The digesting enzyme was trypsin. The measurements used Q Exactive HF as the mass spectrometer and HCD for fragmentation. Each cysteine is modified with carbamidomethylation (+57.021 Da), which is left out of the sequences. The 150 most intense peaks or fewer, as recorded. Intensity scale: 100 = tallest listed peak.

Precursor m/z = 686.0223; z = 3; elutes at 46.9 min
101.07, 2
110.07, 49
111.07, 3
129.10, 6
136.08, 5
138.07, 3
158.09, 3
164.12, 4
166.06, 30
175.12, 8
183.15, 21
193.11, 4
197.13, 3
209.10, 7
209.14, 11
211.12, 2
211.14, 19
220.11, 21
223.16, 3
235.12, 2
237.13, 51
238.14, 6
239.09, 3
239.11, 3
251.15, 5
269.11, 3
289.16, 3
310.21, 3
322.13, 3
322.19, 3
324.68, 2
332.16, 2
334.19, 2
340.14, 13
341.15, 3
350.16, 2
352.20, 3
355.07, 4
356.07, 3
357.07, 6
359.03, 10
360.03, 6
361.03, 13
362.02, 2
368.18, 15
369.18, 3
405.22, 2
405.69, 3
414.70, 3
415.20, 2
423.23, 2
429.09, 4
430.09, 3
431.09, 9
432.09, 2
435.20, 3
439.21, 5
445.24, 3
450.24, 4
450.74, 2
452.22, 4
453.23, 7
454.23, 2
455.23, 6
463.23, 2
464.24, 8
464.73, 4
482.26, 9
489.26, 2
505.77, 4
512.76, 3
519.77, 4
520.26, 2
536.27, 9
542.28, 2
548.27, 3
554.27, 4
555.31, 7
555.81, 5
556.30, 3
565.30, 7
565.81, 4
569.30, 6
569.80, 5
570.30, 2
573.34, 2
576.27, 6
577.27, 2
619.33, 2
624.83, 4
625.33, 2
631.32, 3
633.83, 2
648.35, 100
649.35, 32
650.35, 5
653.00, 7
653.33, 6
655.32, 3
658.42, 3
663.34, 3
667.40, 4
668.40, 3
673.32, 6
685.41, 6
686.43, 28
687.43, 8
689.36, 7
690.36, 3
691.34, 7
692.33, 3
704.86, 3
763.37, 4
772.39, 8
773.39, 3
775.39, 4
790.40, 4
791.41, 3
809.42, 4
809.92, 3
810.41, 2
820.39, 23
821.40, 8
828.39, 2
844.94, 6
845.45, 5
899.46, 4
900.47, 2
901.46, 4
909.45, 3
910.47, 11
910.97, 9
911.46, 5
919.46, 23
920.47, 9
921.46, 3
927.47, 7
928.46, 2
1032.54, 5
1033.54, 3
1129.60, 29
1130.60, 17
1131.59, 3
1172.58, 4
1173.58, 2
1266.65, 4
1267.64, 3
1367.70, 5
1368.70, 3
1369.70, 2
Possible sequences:
* VHMAHITHPLVGDPVYGGR: high
Molecular formula: C92H142N28O24S; Calculated monoisotopic mass: 2055.0472 Da; Mass error: -1.1 ppm; Cleavages seen: 16 of 18; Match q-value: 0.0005; Precursor neutral mass: 2055.045 Da
Identified fragments: 110.07 (Imm-H), 111.07 (Imm-H iso1), 136.08 (Imm-Y), 158.09 (y1-NH3), 175.12 (y1), 183.15 (int(PL-CO)), 197.13 (int(PV)), 209.10 (int(AH)), 209.14 (a2), 211.12 (int(TH-CO)), 211.14 (int(PL)), 220.11 (b4++), 223.16 (int(HI-CO)), 235.12 (int(HP)), 237.13 (b2), 238.14 (b2 iso1), 239.11 (int(TH)), 251.15 (int(HI)), 269.11 (int(HM)), 289.16 (y3), 310.21 (int(PLV)), 322.19 (int(AHI)), 324.68 (y6++), 334.19 (int(HIT-H2O)), 340.14 (int(HMA)), 341.15 (int(HMA) iso1), 350.16 (b3-H2O), 352.20 (int(HIT)), 368.18 (b3), 369.18 (int(VGDP)), 423.23 (int(AHIT)), 435.20 (y4-NH3), 439.21 (b4), 452.22 (y4), 453.23 (int(MAHI)), 454.23 (int(MAHI) iso1), 455.23 (b8-H2O++), 464.24 (b8++), 464.73 (b8++ iso1), 482.26 (int(PLVGD)), 489.26 (int(HITH)), 512.76 (b9++), 548.27 (a5), 556.30 (y11-H2O++), 565.30 (y11++), 565.81 (y11++ iso1), 569.30 (b10++), 569.80 (b10++ iso1), 576.27 (b5), 577.27 (b5 iso1), 624.83 (y12-H2O++), 625.33 (y12-H2O++ iso1), 631.32 (y6-NH3), 633.83 (y12++), 648.35 (y6), 649.35 (y6 iso1), 650.35 (y6 iso2), 653.00 (y18+++), 653.33 (y18+++ iso1), 689.36 (b6), 690.36 (b6 iso1), 704.86 (b13++), 763.37 (y7), 772.39 (b7-H2O), 773.39 (b7-H2O iso1), 790.40 (b7), 791.41 (b7 iso1), 809.42 (y15++), 809.92 (y15++ iso1), 820.39 (y8), 821.40 (y8 iso1), 844.94 (y16++), 845.45 (y16++ iso1), 899.46 (a8), 900.47 (a8 iso1), 901.46 (y9-H2O), 909.45 (b8-H2O), 910.47 (y17++), 910.97 (y17++ iso1), 919.46 (y9), 920.47 (y9 iso1), 927.47 (b8), 928.46 (b8 iso1), 1032.54 (y10), 1033.54 (y10 iso1), 1129.60 (y11), 1130.60 (y11 iso1), 1266.65 (y12), 1367.70 (y13), 1368.70 (y13 iso1), 1369.70 (y13 iso2)